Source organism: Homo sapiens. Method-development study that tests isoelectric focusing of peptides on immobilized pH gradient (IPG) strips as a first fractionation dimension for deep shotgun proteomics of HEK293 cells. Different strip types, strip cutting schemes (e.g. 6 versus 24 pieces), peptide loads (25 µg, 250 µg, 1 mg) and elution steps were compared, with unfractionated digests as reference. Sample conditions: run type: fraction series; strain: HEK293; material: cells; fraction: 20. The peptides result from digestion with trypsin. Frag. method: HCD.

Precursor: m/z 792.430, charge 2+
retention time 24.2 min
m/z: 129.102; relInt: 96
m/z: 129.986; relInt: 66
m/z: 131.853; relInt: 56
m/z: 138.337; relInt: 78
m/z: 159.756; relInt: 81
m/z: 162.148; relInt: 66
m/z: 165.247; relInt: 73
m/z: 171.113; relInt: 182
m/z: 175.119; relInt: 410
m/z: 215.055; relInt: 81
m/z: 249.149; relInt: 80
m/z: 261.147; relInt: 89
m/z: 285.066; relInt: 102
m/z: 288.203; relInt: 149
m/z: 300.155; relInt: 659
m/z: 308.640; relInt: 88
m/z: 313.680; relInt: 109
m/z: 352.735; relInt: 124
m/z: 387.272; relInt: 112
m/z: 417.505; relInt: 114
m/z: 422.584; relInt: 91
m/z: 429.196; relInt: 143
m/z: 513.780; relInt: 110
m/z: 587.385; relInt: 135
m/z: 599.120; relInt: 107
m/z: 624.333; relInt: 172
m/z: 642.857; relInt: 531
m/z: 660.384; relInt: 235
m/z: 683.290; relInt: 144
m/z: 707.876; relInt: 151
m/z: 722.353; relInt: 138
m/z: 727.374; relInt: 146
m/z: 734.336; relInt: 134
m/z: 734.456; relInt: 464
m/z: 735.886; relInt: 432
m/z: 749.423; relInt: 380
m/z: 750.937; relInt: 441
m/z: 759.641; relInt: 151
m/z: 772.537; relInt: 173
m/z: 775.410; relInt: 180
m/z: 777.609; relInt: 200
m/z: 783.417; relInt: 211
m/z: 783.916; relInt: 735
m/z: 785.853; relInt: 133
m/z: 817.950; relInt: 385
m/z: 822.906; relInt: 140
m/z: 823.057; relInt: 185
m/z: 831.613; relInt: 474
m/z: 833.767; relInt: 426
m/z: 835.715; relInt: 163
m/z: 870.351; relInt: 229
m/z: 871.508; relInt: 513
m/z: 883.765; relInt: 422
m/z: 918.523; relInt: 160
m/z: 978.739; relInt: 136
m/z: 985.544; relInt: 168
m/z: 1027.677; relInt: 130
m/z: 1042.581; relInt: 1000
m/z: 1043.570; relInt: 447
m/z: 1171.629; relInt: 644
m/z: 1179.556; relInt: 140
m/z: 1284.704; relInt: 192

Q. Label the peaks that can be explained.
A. 175.119: y1 | 288.203: y2 | 387.272: y3 | 587.385: y5 | 734.456: y6 | 871.508: y7 | 985.544: y8 | 1042.581: y9 | 1171.629: y10 | 1284.704: y11 | 642.857: y11^2 | 735.886: y13^2 | 171.113: b2 | 300.155: b3 | 727.374: y13-17^2 | 783.417: precursor-18^2 | 783.916: precursor-17^2 | 429.196: int GELQ(deam)

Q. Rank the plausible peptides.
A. LGELQ(deam)GNHFTVVLR
How sure: 85%
Other contenders: LGELQGN(deam)HFTVVLR, probability 15%
The doubt is over which residue is modified.